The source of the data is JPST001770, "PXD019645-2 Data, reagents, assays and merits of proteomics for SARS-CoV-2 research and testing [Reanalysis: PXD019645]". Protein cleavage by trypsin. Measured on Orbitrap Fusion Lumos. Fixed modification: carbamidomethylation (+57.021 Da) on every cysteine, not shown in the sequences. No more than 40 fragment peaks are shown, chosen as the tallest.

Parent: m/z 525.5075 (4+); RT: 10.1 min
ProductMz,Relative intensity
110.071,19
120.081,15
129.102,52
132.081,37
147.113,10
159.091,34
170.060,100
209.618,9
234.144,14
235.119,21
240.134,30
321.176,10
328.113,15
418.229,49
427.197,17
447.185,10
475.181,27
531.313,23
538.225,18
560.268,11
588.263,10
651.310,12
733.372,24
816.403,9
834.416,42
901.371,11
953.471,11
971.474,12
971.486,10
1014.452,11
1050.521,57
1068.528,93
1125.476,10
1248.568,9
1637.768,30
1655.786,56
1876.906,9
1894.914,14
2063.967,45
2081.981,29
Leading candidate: WEKPDDFIPHTSDLPSSK
Certainty: confident
Mods: none
Calculated monoisotopic mass: 2098.0007 Da
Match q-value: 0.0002
Explained peaks:
m/z 147.113: y1
m/z 234.144: y2
m/z 321.176: y3
m/z 418.229: y4
m/z 209.618: y4^2
m/z 531.313: y5
m/z 733.372: y7
m/z 834.416: y8
m/z 971.474: y9
m/z 1068.528: y10
m/z 1655.786: y15
m/z 129.102: y1-18
m/z 816.403: y8-18
m/z 953.471: y9-18
m/z 1050.521: y10-18
m/z 1637.768: y15-18
m/z 1894.914: y17-18
m/z 427.197: b3-17
m/z 901.371: b7-17
m/z 1014.452: b8-17
m/z 1248.568: b10-17
m/z 235.119: internal PH
m/z 328.113: internal PDD
m/z 475.181: internal PDDF
m/z 538.225: internal PHTSD
m/z 588.263: internal PDDFI
m/z 651.310: internal PHTSDL
m/z 110.071: immonium H
m/z 120.081: immonium F
m/z 159.091: immonium W